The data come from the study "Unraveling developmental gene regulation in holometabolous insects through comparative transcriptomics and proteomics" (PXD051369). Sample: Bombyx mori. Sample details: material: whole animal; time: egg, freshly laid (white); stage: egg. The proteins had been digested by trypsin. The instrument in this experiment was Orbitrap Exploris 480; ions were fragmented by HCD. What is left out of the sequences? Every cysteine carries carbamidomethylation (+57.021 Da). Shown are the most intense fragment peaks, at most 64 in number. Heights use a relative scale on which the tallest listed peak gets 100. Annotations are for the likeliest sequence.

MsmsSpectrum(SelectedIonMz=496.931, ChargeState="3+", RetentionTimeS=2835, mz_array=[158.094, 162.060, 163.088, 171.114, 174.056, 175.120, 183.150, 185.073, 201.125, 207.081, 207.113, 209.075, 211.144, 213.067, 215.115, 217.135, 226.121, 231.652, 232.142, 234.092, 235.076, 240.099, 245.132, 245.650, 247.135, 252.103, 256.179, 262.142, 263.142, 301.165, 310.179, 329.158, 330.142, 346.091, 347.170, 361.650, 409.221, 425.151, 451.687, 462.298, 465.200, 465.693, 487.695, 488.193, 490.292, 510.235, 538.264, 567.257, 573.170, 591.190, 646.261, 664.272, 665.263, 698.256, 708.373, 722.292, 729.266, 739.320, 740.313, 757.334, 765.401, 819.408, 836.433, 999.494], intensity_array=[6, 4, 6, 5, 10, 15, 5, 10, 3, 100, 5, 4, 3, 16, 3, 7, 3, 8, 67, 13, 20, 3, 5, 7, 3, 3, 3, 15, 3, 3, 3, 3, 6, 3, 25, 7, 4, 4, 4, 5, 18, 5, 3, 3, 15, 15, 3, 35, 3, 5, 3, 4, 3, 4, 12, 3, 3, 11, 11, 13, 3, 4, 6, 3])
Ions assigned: y1 175.12; y3 409.22; y4 538.26; y6 708.37; y7 836.43; y8 999.49; b2 256.18; b4 490.29; b4++ 245.65; y1-NH3 158.09; y7-NH3 819.41; a4 462.30
Candidate peptides:
1. RVPHYQGLEYAR 0.90
Mods: none; Calculated monoisotopic mass: 1487.7633 Da; Explained intensity: 14%; Bond coverage: 7 of 11; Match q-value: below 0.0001; Neutral mass: 1487.771 Da; Order taken from the database: R1-V2, P3-H4, G7-L8, Y10-A11